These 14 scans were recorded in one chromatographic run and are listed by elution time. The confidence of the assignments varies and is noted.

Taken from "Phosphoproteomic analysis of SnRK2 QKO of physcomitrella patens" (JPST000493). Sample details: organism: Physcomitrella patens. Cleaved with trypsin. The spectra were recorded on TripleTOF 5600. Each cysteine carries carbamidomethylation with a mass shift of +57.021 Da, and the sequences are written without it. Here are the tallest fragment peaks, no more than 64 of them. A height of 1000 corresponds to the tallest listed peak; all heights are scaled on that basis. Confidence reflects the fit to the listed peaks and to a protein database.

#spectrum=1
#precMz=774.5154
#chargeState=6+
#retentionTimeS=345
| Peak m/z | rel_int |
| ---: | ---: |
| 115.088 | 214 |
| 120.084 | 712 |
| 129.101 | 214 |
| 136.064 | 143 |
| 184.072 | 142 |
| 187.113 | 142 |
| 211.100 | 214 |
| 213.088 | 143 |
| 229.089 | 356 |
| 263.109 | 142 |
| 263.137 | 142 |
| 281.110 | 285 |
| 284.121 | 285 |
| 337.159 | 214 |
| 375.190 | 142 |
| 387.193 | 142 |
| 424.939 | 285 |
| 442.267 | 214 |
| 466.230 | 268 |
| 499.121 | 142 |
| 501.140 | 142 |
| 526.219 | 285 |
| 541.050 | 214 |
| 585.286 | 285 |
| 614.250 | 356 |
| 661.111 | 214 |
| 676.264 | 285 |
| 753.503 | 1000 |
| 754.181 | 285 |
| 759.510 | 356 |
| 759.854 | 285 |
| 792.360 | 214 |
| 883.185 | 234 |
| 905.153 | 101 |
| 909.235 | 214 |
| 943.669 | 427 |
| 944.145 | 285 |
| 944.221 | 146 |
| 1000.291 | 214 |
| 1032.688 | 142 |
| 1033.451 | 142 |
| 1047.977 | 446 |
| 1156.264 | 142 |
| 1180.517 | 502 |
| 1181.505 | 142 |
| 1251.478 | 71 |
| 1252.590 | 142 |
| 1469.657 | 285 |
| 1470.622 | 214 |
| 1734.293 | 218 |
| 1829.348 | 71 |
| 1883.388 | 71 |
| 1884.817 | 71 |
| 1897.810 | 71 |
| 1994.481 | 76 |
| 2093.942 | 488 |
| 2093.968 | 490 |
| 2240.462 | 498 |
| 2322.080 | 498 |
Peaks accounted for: nothing assigned
Best candidate: unidentified

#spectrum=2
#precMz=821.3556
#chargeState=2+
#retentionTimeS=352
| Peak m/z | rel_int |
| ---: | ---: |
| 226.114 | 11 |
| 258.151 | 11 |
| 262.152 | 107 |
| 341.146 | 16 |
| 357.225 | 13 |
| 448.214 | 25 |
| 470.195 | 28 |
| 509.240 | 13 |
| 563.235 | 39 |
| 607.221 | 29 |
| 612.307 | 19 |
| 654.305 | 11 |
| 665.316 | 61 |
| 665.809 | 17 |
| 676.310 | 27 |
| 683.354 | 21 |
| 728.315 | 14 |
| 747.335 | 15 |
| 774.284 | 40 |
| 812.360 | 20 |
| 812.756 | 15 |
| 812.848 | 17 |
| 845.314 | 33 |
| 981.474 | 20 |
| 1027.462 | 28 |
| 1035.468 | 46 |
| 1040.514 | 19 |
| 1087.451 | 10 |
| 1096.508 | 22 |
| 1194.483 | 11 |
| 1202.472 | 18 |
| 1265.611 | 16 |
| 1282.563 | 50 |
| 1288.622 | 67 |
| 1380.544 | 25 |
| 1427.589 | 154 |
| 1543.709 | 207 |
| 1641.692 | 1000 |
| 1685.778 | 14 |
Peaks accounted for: 262.152 y2 | 448.214 y4 | 563.235 y5 | 1035.468 y9 | 1288.622 y11 | 728.315 y12²⁺ | 607.221 b5 | 1194.483 b10 | 1380.544 b12 | 509.240 b5-H3PO4 | 981.474 b9-H3PO4 | 1096.508 b10-H3PO4 | 1282.563 b12-H3PO4 | 1641.692 p
Best candidate: ADS[Phospho]PRPFLDDADSR
ID confidence: 90%
Backbone bonds with an ion: 6 of 13

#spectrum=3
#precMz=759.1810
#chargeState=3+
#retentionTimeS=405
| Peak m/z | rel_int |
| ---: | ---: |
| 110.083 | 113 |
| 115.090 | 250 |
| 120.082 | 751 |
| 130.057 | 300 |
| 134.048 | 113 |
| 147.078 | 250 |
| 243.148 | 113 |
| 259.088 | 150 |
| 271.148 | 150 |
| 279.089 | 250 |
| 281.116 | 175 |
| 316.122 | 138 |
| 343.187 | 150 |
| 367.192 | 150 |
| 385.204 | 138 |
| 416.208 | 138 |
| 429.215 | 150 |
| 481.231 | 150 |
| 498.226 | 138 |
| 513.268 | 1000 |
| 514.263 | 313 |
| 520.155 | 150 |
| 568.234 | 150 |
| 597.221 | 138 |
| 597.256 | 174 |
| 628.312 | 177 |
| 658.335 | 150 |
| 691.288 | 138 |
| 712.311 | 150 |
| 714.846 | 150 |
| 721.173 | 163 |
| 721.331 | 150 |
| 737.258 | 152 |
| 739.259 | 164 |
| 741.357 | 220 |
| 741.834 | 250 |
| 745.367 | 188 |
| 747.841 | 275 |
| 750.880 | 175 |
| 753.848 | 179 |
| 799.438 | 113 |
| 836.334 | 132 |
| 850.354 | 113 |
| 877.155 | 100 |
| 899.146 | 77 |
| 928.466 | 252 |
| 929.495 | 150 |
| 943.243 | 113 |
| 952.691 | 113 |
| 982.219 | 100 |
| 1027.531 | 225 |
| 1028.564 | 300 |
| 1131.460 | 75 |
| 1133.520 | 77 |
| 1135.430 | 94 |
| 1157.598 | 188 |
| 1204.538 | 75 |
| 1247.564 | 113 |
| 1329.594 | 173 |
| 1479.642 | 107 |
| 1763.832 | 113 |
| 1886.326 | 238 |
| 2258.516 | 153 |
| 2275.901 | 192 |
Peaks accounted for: nothing assigned
Best candidate: unknown

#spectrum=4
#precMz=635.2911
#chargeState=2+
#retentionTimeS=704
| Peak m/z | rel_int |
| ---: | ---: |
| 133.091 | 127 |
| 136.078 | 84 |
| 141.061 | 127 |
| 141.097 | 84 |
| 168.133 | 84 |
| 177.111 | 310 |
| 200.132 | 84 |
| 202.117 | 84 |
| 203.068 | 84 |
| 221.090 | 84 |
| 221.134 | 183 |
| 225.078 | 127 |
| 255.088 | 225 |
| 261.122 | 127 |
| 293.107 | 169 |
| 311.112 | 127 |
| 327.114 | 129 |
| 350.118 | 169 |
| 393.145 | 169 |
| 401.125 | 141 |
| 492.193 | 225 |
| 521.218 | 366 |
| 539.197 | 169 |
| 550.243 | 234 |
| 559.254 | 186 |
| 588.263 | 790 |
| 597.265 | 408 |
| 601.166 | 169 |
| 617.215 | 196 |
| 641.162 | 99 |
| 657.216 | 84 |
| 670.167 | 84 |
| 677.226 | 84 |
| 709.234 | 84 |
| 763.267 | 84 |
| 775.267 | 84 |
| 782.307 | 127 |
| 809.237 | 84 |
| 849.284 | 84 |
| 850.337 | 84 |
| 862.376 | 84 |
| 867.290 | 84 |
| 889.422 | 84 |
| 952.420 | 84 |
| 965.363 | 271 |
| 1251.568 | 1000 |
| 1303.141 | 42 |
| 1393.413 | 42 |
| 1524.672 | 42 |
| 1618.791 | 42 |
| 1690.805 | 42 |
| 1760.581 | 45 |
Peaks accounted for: nothing assigned
Best candidate: unknown

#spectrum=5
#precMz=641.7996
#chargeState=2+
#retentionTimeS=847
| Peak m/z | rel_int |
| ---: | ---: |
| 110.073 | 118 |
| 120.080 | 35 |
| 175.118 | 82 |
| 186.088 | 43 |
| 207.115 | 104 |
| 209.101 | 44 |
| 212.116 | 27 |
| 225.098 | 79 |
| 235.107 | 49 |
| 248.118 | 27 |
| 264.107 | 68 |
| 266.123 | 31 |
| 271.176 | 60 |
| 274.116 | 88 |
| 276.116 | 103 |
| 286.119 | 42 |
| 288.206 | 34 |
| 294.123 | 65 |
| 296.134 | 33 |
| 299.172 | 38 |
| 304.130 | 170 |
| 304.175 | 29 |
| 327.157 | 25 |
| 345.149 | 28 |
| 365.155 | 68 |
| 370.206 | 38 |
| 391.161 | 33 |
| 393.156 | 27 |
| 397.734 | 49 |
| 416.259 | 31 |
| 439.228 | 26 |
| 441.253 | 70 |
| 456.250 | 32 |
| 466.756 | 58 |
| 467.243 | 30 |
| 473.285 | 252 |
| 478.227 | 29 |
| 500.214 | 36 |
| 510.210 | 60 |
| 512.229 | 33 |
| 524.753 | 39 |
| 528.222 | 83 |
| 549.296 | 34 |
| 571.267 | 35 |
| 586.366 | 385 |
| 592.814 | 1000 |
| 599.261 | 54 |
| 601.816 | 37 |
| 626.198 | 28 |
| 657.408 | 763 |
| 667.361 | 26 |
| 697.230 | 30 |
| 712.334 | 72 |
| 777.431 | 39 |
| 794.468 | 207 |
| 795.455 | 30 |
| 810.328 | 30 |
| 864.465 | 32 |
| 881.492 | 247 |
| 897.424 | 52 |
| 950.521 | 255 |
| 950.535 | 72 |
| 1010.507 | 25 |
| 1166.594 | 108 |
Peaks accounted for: 175.118 y1 | 288.206 y2 | 416.259 y3 | 473.285 y4 | 586.366 y5 | 657.408 y6 | 794.468 y7 | 397.734 y7²⁺ | 881.492 y8 | 441.253 y8²⁺ | 524.753 y9²⁺ | 235.107 b2 | 626.198 b5 | 697.230 b6 | 810.328 b7 | 271.176 y2-NH3 | 456.250 y4-NH3 | 777.431 y7-NH3 | 864.465 y8-NH3 | 950.521 y9-H3PO4 | 549.296 y10-H3PO4²⁺ | 304.130 b3-H3PO4 | 391.161 b4-H3PO4 | 528.222 b5-H3PO4 | 599.261 b6-H3PO4 | 712.334 b7-H3PO4 | 897.424 b9-H3PO4 | 1010.507 b10-H3PO4 | 207.115 a2 | 592.814 p-H3PO4²⁺ | 186.088 internal GQ | 225.098 internal SH | 296.134 internal SHA | 299.172 internal LGQ | 370.206 internal ALGQ | 110.073 Imm-H | 120.080 Imm-F
Best candidate: SFS[Phospho]SHALGQLR
ID confidence: 99%
Backbone bonds with an ion: 9 of 10

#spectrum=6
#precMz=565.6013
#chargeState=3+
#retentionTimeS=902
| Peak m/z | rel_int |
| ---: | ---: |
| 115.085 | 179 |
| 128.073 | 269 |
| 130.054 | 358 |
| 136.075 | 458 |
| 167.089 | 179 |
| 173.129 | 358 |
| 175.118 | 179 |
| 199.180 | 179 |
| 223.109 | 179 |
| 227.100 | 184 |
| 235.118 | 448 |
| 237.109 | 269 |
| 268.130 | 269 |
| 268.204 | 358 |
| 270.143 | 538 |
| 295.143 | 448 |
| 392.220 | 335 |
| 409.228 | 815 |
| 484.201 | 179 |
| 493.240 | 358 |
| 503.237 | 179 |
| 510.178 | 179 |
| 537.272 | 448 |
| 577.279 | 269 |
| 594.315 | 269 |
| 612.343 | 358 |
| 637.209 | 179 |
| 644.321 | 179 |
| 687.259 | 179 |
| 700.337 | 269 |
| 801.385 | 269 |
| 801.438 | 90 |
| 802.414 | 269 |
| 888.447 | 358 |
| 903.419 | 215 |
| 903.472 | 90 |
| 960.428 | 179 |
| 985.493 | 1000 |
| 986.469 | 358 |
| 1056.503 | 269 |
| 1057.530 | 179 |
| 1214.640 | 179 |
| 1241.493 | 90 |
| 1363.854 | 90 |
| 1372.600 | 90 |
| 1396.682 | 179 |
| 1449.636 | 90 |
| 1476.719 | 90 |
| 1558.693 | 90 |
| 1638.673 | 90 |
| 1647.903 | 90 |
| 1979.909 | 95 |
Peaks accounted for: 175.118 y1 | 409.228 y3 | 700.337 y5 | 801.385 y6 | 888.447 y7 | 985.493 y8 | 493.240 y8²⁺ | 1056.503 y9 | 1396.682 y13-H3PO4 | 270.143 b3-H3PO4 | 612.343 b7-H3PO4 | 173.129 a2 | 136.075 Imm-Y
Best candidate: SIS[Phospho]LSAAPSTYQPHR
ID confidence: 50%
Could also be: S[Phospho]ISLSAAPSTYQPHR [45%]

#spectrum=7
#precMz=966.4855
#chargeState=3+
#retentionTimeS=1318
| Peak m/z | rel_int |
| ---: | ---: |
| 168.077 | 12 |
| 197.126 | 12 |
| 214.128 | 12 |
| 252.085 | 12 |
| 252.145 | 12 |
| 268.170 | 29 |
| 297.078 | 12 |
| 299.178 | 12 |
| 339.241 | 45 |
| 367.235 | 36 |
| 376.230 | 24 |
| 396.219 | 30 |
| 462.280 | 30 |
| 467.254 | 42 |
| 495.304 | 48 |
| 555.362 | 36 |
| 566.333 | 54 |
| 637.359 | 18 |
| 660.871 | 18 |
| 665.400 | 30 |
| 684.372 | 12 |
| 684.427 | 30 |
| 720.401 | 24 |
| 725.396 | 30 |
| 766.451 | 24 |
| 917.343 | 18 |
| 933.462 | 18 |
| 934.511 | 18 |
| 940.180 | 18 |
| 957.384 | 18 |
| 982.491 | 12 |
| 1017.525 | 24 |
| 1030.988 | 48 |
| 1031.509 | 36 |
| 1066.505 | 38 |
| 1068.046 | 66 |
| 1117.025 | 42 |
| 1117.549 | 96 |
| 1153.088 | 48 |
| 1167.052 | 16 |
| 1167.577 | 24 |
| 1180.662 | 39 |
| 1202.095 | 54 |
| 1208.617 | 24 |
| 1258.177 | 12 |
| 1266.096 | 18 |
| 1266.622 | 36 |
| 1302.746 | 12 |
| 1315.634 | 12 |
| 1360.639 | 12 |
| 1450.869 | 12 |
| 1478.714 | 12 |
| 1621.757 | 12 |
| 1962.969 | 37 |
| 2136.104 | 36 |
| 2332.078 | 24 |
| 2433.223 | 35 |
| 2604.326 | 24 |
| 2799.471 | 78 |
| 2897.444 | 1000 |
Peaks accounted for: 555.362 y5 | 1180.662 y10 | 1030.988 y18²⁺ | 1066.505 y19²⁺ | 1117.025 y20²⁺ | 2332.078 y21 | 1202.095 y22²⁺ | 1266.096 y23²⁺ | 1315.634 y24²⁺ | 197.126 b2 | 268.170 b3 | 367.235 b4 | 566.333 b6 | 665.400 b7 | 766.451 b8 | 660.871 y12-H3PO4²⁺ | 725.396 y13-H3PO4²⁺ | 933.462 y17-H3PO4²⁺ | 1962.969 y18-H3PO4 | 1017.525 y19-H3PO4²⁺ | 1068.046 y20-H3PO4²⁺ | 1153.088 y22-H3PO4²⁺ | 2433.223 y23-H3PO4 | 339.241 a4 | 2897.444 p
Best candidate: VPAVQAVTAPTAEDEAS[Phospho]PRKDEAPVIR
ID confidence: 99%
Backbone bonds with an ion: 10 of 26

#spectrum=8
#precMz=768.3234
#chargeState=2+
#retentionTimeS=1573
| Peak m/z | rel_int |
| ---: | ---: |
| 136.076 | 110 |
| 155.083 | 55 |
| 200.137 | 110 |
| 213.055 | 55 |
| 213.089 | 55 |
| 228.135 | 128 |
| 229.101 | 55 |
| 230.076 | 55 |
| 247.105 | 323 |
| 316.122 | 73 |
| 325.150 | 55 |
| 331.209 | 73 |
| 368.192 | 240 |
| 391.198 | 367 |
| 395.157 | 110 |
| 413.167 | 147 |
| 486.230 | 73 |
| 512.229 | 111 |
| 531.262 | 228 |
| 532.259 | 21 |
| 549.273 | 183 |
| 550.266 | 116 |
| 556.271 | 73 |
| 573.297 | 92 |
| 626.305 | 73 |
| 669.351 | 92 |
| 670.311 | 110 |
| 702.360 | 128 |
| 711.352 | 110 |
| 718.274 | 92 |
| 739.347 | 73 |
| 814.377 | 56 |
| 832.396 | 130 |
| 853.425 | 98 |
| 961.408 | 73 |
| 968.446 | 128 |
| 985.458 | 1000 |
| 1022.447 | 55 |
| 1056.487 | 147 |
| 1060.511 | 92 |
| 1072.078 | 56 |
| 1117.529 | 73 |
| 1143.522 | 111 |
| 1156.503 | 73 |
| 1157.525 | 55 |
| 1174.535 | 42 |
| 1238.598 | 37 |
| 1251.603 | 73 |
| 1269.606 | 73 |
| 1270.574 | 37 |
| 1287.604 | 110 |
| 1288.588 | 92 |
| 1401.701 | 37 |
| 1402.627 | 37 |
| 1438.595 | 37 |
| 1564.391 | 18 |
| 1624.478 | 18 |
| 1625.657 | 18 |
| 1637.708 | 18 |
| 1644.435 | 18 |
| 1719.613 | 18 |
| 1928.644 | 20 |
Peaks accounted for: nothing assigned
Best candidate: no reliable match

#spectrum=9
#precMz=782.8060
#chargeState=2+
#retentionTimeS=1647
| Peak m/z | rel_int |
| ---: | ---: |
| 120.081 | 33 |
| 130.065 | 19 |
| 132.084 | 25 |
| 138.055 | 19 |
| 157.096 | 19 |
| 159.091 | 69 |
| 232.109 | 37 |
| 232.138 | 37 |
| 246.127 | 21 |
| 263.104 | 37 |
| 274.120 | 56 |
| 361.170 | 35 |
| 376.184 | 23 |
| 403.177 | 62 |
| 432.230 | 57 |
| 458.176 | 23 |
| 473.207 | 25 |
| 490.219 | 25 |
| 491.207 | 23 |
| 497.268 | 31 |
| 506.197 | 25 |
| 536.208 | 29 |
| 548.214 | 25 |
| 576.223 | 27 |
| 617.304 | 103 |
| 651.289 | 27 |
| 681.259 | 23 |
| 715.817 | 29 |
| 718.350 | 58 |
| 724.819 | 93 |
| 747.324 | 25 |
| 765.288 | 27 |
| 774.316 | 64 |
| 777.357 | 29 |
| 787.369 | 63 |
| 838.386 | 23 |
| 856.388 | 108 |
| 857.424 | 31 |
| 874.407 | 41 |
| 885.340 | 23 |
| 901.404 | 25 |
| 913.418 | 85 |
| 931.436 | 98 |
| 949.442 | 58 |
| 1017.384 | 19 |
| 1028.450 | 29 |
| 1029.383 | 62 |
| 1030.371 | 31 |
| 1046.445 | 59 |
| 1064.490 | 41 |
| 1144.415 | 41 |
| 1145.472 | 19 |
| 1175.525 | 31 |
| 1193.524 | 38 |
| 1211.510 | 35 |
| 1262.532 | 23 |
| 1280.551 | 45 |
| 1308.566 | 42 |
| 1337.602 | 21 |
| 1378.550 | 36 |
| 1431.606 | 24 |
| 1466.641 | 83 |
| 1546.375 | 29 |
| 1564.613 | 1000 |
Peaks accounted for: 232.138 y2 | 617.304 y6 | 718.350 y7 | 885.340 y8 | 1029.383 y10 | 1144.415 y11 | 1378.550 y13 | 274.120 b2 | 536.208 b4 | 787.369 y8-H3PO4 | 874.407 y9-H3PO4 | 931.436 y10-H3PO4 | 506.197 y10-H2O²⁺ | 1046.445 y11-H3PO4 | 1193.524 y12-H3PO4 | 1280.551 y13-H3PO4 | 681.259 y13-NH3²⁺ | 403.177 b3-H2O | 246.127 a2 | 120.081 Imm-F | 159.091 Imm-W
Best candidate: WSFDGSS[Phospho]TGQAEGR
ID confidence: 95%
Backbone bonds with an ion: 8 of 13

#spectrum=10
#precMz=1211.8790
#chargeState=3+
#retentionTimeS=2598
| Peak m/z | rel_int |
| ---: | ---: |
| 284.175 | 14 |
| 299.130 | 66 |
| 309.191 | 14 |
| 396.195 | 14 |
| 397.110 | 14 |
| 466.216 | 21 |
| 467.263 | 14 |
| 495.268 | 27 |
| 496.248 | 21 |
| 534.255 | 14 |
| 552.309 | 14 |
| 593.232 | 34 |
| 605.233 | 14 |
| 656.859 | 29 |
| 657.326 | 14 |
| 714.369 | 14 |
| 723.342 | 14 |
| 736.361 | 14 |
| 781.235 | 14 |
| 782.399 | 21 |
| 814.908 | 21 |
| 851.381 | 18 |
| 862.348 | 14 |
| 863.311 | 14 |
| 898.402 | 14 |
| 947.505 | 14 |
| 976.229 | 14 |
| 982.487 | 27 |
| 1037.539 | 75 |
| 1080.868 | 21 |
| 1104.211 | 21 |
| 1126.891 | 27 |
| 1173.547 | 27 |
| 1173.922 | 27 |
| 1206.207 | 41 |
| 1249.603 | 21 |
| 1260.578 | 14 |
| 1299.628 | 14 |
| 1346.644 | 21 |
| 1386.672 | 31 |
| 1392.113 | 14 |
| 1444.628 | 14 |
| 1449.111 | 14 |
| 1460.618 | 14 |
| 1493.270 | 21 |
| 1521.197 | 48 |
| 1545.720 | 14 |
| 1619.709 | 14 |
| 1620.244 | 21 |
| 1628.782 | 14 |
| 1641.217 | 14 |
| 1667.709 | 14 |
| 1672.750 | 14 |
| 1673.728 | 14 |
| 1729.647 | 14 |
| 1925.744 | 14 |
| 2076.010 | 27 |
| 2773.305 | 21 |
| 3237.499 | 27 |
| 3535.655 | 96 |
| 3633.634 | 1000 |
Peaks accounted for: 284.175 y2 | 1037.539 y11 | 656.859 y13²⁺ | 714.369 y14²⁺ | 1628.782 y16 | 814.908 y16²⁺ | 1299.628 y25²⁺ | 1386.672 y27²⁺ | 1521.197 y30²⁺ | 3237.499 y32 | 397.110 b4 | 593.232 b6 | 862.348 b9 | 299.130 b4-H3PO4 | 396.195 b5-H3PO4 | 851.381 b10-H3PO4 | 1206.207 p-NH3³⁺ | 3633.634 p
Best candidate: TGS[Phospho]APVGPDSSTGYSLNGNYNSDFKPSAGAVAEAHK
ID confidence: 50%
Could also be: T[Phospho]GSAPVGPDSSTGYSLNGNYNSDFKPSAGAVAEAHK [40%]

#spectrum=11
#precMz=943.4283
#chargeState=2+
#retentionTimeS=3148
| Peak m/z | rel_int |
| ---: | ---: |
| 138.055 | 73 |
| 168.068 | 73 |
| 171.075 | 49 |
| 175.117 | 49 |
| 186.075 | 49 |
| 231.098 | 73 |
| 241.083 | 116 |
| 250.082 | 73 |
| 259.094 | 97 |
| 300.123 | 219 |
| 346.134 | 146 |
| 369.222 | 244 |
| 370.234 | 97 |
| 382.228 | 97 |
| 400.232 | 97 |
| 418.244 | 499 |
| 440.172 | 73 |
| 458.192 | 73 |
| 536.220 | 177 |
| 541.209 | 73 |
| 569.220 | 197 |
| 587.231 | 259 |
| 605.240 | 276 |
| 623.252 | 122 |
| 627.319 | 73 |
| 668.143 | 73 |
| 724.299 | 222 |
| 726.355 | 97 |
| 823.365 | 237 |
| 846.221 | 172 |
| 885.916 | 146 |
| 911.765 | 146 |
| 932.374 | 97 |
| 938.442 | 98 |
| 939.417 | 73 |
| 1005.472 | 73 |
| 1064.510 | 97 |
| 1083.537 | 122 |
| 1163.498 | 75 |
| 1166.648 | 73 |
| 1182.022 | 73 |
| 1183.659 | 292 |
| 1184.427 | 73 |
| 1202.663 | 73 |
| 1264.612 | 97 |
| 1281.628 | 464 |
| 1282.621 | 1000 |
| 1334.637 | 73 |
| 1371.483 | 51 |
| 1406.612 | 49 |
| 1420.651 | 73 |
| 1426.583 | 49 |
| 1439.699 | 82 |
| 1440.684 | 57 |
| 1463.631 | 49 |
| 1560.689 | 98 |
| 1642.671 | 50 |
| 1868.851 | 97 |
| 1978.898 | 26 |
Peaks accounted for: 175.117 y1 | 369.222 y3 | 536.220 y4 | 623.252 y5 | 724.299 y6 | 823.365 y7 | 1083.537 y9 | 1281.628 y11 | 1439.699 y13 | 605.240 b6 | 1183.659 y11-H3PO4 | 1264.612 y11-NH3 | 1334.637 y12-H2O | 171.075 b2-H2O | 300.123 b3-H2O | 587.231 b6-H2O
Best candidate: STEESAPTFLVTSS[Phospho]PPR
ID confidence: 95%
Backbone bonds with an ion: 9 of 16

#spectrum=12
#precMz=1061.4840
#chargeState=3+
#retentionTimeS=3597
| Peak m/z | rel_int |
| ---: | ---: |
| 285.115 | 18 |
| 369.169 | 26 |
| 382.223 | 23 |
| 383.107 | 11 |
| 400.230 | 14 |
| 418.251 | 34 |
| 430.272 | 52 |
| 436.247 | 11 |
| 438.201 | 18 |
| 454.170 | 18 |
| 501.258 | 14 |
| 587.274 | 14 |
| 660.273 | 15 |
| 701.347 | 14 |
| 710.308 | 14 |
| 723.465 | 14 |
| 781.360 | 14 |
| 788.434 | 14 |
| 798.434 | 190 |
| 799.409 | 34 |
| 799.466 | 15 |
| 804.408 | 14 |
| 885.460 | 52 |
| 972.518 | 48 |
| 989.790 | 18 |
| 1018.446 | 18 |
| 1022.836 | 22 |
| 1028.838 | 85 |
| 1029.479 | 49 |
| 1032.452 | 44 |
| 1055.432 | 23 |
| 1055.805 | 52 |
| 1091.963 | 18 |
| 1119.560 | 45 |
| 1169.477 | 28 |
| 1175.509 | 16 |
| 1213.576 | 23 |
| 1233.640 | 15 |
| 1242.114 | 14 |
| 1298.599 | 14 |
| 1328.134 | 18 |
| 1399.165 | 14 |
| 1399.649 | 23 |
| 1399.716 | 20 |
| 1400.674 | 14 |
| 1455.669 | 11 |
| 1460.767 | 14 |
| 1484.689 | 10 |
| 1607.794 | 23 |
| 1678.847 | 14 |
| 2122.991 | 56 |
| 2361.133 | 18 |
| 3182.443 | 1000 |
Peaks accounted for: 430.272 y4 | 798.434 y8 | 885.460 y9 | 972.518 y10 | 1119.560 y11 | 1460.767 y14 | 1607.794 y15 | 804.408 y15²⁺ | 1678.847 y16 | 1400.674 y29²⁺ | 1032.452 b21²⁺ | 285.115 b3-H3PO4 | 660.273 b8-H3PO4 | 1028.838 p-H3PO4³⁺ | 1055.805 p-NH3³⁺ | 3182.443 p
Best candidate: S[Phospho]QSFGGGGGGATVHSHAFNNLFSSPPSSPVSK
ID confidence: 65%
Could also be: SQS[Phospho]FGGGGGGATVHSHAFNNLFSSPPSSPVSK [25%]; other [10%]

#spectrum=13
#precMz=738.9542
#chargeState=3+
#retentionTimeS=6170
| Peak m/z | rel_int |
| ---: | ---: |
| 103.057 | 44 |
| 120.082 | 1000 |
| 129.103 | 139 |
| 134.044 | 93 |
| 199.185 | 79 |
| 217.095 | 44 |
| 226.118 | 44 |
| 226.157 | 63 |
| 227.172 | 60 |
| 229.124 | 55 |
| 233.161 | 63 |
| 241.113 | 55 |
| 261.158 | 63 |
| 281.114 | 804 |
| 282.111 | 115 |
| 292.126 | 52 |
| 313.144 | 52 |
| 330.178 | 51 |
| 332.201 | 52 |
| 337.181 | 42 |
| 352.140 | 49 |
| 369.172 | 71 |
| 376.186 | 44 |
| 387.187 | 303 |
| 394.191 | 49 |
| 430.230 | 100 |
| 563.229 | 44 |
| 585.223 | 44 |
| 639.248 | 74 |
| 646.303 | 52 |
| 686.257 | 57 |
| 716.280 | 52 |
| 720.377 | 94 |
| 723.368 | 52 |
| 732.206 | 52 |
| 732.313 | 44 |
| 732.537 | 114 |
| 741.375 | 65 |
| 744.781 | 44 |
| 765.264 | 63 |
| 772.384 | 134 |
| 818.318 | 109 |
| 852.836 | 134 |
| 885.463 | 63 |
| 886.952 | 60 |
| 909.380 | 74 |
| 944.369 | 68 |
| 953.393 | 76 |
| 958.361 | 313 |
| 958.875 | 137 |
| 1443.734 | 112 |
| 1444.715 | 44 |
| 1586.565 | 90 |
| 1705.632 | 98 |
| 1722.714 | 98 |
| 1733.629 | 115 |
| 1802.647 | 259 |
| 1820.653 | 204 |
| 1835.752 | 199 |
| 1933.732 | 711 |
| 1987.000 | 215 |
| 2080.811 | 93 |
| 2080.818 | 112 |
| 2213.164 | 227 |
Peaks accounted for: nothing assigned
Best candidate: no reliable match
Some peaks fit a peptide that may have been co-isolated: LIDVSNKPQWFLDINPEGK, 3+, precursor 738.39. Ions: 430.230 y4 | 772.384 y7 | 885.463 y8 | 1443.734 y12 | 1987.000 y17

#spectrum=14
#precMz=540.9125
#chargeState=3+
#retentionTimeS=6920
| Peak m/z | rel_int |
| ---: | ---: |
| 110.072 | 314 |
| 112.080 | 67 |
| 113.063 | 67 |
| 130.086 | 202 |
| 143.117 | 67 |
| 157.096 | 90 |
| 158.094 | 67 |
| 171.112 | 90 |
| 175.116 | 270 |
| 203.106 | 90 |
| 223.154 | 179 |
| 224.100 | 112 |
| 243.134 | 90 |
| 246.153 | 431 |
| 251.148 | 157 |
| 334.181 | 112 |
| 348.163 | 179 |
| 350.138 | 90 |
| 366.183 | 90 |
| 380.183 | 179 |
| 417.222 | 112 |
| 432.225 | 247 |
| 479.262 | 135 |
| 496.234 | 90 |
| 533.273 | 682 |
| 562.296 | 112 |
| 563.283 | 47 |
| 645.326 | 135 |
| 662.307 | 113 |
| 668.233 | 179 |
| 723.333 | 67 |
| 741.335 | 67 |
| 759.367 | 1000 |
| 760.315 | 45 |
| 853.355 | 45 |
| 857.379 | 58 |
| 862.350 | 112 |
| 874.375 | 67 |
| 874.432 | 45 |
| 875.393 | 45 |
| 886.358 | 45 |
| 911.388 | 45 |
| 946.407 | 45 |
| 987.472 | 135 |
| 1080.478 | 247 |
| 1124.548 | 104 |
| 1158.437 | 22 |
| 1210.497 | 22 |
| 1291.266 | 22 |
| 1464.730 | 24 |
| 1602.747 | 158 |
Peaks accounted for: 175.116 y1 | 246.153 y2 | 432.225 y4 | 533.273 y5 | 662.307 y6 | 759.367 y7 | 380.183 y7²⁺ | 874.375 y8 | 987.472 y9 | 1124.548 y10 | 203.106 b2 | 158.094 y1-NH3 | 857.379 y8-NH3 | 223.154 internal IH-CO | 251.148 internal IH | 479.262 internal IHID | 110.072 Imm-H
Best candidate: TTT[Phospho]IHIDPETGEAR
ID confidence: 60%
Could also be: TT[Phospho]TIHIDPETGEAR [20%]; T[Phospho]TTIHIDPETGEAR [15%]